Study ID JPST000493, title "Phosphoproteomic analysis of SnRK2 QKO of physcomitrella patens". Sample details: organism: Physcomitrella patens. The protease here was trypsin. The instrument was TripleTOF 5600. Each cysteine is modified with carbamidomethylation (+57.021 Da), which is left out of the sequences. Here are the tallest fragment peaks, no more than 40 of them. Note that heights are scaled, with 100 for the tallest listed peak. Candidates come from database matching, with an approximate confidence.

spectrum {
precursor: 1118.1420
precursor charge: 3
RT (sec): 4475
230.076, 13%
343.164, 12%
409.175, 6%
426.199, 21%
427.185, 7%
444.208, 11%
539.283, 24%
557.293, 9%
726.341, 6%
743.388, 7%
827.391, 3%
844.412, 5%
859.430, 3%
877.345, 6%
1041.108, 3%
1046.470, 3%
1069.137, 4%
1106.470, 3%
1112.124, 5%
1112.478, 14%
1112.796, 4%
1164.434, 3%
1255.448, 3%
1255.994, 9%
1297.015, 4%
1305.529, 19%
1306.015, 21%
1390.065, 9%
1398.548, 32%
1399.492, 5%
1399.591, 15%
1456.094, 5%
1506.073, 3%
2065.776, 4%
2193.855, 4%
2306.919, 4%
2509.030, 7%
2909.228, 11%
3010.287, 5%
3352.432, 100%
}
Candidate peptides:
* DNLTLWTSDLQDEGGDDQGKGDDM[Oxidation]RPEEAE [fairly high]
Mods: oxidation on M24
Elemental formula: C135H206N38O60S
Calculated mass: 3351.3957 Da
Explained intensity: 55%
Bonds covered: 11 of 29
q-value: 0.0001
Stretches of unproven order: D1-N2, S8-D9, D12-K20, G21-R25, P26-E30
Ions assigned:
mz,ion
230.076,b2
343.164,b3
426.199,b4-H2O
427.185,b4-NH3
444.208,b4
539.283,b5-H2O
557.293,b5
726.341,b6-NH3
827.391,b7-NH3
844.412,b7
1046.470,b9
1112.124,p-H2O 3+
1112.478,p-NH3 3+
1164.434,y10
1297.015,y24-NH3 2+
1305.529,y24 2+
1390.065,b25 2+
1398.548,y25 2+
2065.776,y19
2193.855,y20
2306.919,y21
2509.030,y23
2909.228,y26
3010.287,y27